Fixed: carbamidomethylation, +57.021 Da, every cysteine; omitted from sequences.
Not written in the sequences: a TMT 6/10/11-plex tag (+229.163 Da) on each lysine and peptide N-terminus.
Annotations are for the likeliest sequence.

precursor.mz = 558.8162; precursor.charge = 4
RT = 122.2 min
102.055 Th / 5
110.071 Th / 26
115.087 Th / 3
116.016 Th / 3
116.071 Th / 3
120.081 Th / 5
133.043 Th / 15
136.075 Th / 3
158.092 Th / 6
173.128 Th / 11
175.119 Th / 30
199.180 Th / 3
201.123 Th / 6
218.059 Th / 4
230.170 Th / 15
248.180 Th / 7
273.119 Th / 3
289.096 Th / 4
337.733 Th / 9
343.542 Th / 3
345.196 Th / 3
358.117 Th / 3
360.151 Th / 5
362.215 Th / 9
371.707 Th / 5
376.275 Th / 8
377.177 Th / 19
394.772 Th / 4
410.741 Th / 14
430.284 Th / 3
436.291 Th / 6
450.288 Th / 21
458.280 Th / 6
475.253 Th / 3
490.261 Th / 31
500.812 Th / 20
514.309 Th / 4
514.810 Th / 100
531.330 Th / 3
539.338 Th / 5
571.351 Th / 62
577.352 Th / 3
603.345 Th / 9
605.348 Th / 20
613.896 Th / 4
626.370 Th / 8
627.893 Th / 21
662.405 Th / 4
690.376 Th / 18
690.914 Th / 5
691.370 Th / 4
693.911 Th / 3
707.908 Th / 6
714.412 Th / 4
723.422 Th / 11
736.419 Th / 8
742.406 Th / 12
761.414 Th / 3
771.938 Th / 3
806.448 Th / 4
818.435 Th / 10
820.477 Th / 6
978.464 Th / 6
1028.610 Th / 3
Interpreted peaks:
| m/z | ion |
|---|---|
| 102.055 | Imm-E |
| 133.043 | Imm-C(cam) |
| 158.092 | y1-NH3+ |
| 173.128 | internal SL-CO |
| 175.119 | y1+ |
| 201.123 | internal SL |
| 218.059 | internal CG |
| 230.170 | tag ion |
| 273.119 | y2-NH3+ |
| 289.096 | internal CGA |
| 337.733 | b2++ |
| 360.151 | y3-NH3+ |
| 377.177 | y3+ |
| 450.288 | b4++ |
| 490.261 | y4+ |
| 514.810 | b5++ |
| 571.351 | b6++ |
| 603.345 | y5+ |
| 627.893 | b7++ |
| 690.376 | y6+ |
| 707.908 | b8++ |
| 736.419 | b9++ |
| 761.414 | y7+ |
| 771.938 | b10++ |
| 806.448 | b11-H2O++ |
| 818.435 | y8+ |
| 978.464 | y9+ |
| 1028.610 | b5+ |
Sequence: KSPQELLCGASLISDR
Conf.: secure, 99%
Modified residues: only the fixed ones
Calculated mass: 2231.2349 Da
Mass error: +0.3 ppm
Share of listed intensity explained: 65%
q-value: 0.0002
Neutral mass: 2231.236 Da
Order taken from the database: K1-S2, P3-Q4, S14-D15

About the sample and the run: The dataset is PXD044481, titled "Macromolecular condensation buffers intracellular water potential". The analysed material came from Mus musculus. Recorded for this sample: material: primary lung fibroblasts; tmt channels: control, hypoosmotic, hyperosmotic, low temperature, high temperature (duplicates) mixed in one run. The protein sample was treated with trypsin for digestion. Run on Q Exactive, fragmented with HCD.